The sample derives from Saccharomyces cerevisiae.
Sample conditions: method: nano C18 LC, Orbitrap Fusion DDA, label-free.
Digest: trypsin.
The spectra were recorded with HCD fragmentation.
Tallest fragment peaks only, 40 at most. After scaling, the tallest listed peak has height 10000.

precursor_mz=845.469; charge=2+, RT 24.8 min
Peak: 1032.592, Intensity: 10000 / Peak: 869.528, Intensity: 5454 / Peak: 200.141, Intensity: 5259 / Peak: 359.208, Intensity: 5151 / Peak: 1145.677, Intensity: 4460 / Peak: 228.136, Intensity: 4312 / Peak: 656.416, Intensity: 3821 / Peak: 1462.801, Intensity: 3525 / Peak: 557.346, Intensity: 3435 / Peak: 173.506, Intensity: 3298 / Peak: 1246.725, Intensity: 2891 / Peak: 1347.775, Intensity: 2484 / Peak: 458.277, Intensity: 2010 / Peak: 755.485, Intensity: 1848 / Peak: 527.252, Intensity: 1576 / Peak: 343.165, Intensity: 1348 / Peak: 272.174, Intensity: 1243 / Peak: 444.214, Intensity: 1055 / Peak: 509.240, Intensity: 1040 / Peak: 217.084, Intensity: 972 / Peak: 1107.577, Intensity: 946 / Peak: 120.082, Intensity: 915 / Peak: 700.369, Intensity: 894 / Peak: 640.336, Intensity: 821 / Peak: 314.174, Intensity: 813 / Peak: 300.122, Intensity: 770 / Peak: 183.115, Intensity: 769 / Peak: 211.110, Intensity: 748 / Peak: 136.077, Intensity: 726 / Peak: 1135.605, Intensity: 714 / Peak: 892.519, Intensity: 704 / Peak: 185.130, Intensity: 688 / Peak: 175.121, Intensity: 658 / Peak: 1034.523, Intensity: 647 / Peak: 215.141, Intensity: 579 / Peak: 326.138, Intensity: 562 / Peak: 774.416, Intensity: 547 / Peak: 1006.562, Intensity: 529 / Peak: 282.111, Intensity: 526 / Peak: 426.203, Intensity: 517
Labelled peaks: 175.12 -> y1; 272.17 -> y2; 359.21 -> y3; 458.28 -> y4; 557.35 -> y5; 656.42 -> y6; 755.49 -> y7; 869.53 -> y8; 1032.59 -> y9; 1145.68 -> y10; 1246.73 -> y11; 1347.78 -> y12; 1462.80 -> y13; 228.14 -> b2; 343.17 -> b3; 444.21 -> b4; 1034.52 -> b9; 211.11 -> b2-17; 326.14 -> b3-17; 426.20 -> b4-18; 527.25 -> b5-18; 640.34 -> b6-18; 200.14 -> a2; 215.14 -> int(TL); 217.08 -> int(DT); 136.08 -> immonium Y
What it could be:
1. NLDTTLYNVVVVSPR - 0.99
Mods: none; Theoretical neutral mass: 1688.9097 Da; Intensity explained: 83%; Bonds covered: 13 of 14; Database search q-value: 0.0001; Species: Saccharomyces cerevisiae; Observed mass: 1688.923 Da; Residues the ladder does not order: N1-L2